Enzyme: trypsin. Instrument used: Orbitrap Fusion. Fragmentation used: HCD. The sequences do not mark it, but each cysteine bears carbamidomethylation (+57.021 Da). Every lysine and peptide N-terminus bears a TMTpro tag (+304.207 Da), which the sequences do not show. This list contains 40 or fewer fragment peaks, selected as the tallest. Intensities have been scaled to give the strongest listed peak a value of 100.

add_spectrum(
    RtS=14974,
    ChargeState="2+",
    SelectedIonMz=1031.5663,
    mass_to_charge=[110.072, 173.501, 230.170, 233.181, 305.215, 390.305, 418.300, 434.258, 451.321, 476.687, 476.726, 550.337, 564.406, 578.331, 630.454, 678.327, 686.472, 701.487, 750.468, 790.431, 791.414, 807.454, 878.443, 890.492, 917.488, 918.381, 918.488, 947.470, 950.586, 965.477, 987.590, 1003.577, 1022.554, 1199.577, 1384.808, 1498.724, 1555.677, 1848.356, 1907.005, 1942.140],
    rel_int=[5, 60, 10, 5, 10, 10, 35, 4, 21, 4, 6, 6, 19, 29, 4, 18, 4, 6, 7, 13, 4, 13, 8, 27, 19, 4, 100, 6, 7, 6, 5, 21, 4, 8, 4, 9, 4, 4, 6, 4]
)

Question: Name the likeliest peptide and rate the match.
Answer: EEDLSSFSIADLK [high]

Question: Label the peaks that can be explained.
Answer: 305.215 whole tag, 434.258 b1, 451.321 y1, 564.406 y2, 678.327 b3, 750.468 y4, 791.414 b4, 878.443 b5, 947.470 b6-H2O, 950.586 y6, 965.477 b6, 1022.554 precursor-H2O++, 1199.577 b8, 1384.808 y10, 1498.724 b11